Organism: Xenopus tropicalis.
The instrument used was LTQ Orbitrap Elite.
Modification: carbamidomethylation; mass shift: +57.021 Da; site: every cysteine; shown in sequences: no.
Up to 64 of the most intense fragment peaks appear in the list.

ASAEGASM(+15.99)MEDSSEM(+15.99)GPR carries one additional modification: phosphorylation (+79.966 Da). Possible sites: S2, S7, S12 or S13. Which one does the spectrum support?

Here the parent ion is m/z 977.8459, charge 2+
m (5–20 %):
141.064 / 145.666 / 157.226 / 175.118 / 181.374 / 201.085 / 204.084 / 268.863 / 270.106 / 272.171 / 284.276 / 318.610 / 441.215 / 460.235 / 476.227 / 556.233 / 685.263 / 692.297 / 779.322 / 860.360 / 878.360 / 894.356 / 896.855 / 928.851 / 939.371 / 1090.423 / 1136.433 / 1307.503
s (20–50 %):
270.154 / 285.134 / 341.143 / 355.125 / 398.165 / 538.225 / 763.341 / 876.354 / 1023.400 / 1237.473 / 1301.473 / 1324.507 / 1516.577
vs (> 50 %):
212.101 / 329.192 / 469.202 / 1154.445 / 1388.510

The site is S2, and the peptide is written AS(+79.97)AEGASM(+15.99)MEDSSEM(+15.99)GPR. A fit to y12 at 1388.510 and y14 at 1516.577 is obtained with S2 and not with S7. A fit to y10 at 1154.445, y11 at 1301.473 and y12 at 1388.510 is obtained with S2 and not with S12. Placement on S2 fits y10 at 1154.445, y11 at 1301.473 and y12 at 1388.510; placement on S13 does not.

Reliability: 0.90
Alternatives: AS(+79.97)AEGASMM(+15.99)EDSSEM(+15.99)GPR 0.05
Peaks accounted for, assuming the first:
141.064 b2-H3PO4
175.118 y1
201.085 internal AE
212.101 b3-H3PO4
272.171 y2
329.192 y3
341.143 b4-H3PO4
398.165 b5-H3PO4
469.202 b6-H3PO4
476.227 y4
556.233 b7-H3PO4
692.297 y6
779.322 y7
876.354 y8-H2O
894.356 y8
928.851 p-H3PO4²⁺
1023.400 y9
1136.433 y10-H2O
1154.445 y10
1237.473 y11-CH4SO
1301.473 y11
1324.507 y12-CH4SO
1388.510 y12
1516.577 y14